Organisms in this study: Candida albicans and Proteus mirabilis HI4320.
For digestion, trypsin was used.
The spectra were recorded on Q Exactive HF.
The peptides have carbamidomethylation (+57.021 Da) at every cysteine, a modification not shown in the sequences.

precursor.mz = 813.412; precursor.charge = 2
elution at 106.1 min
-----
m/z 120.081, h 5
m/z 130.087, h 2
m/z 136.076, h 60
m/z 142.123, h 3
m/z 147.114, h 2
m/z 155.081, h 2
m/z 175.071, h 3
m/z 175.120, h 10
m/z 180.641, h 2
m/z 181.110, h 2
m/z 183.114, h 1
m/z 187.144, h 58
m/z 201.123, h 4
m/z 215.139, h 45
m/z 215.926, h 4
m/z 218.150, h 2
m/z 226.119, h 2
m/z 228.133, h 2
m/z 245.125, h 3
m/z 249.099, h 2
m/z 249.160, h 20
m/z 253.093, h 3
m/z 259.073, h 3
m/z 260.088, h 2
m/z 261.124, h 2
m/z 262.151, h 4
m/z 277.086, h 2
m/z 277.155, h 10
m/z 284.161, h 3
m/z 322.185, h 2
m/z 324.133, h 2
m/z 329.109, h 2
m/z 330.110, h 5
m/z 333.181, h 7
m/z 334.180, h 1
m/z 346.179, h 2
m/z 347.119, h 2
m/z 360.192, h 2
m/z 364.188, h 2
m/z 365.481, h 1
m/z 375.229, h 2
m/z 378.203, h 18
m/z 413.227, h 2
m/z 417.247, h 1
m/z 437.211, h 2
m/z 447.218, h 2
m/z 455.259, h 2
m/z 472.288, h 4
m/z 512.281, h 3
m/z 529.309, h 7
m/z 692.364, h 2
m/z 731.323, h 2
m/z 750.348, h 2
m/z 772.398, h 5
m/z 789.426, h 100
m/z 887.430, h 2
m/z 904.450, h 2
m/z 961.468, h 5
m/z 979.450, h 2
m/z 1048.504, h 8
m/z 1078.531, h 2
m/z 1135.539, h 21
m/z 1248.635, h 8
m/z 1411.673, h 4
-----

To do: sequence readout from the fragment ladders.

The uncharged mass of the precursor at m/z 813.412 (2+) is 1624.809 Da.

y series, C-terminal end first, starting from the mass of water plus a proton (19.018):
y1 175.120: +156.102 = R
y2 262.151: +87.031 = S
y4 472.288: +210.137 = maybe L/I + P; order not shown
y5 529.309: +57.021 = G
y6 692.364: +163.055 = Y
y7 789.426: +97.062 = P
y8 904.450: +115.024 = D
y9 961.468: +57.018 = G
y10 1048.504: +87.036 = S
y11 1135.539: +87.035 = S
y12 1248.635: +113.096 = L/I
Gap from the last y ion to MH+: 377.18 = residues not identified by this step

The b-ion series, read from the N-terminus, with a start of 1.007 (one proton):
b2 215.139: +214.132 = maybe L/I + T; order not shown
b3 378.203: +163.064 = Y

Sequence with mass gaps: <214.132>YLSSGDPYG<210.137>SR. Mass does not tell L from I, so L stands for either.

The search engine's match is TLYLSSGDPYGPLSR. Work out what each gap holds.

TL weighs 214.132, for the gap of 214.132.
PL weighs 210.137, for the gap of 210.137.
The whole peptide comes to 1624.810 Da, against 1624.809 measured.

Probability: 99%
Fragment ions:
* 136.076 = imm. Y
* 155.081 = internal GP
* 175.071 = internal SS
* 175.120 = y1
* 183.114 = internal LS-H2O
* 187.144 = a2
* 201.123 = internal LS
* 215.139 = b2
* 245.125 = y2-NH3
* 249.160 = internal LY-CO
* 260.088 = internal SGD
* 261.124 = internal PY
* 262.151 = y2
* 277.155 = internal LY
* 346.179 = internal YLS-H2O
* 347.119 = internal SSGD
* 360.192 = b3-H2O
* 364.188 = internal YLS
* 378.203 = b3
* 455.259 = y4-NH3
* 472.288 = y4
* 512.281 = y5-NH3
* 529.309 = y5
* 692.364 = y6
* 772.398 = y7-NH3
* 789.426 = y7
* 887.430 = y8-NH3
* 904.450 = y8
* 961.468 = y9
* 1048.504 = y10
* 1135.539 = y11
* 1248.635 = y12
* 1411.673 = y13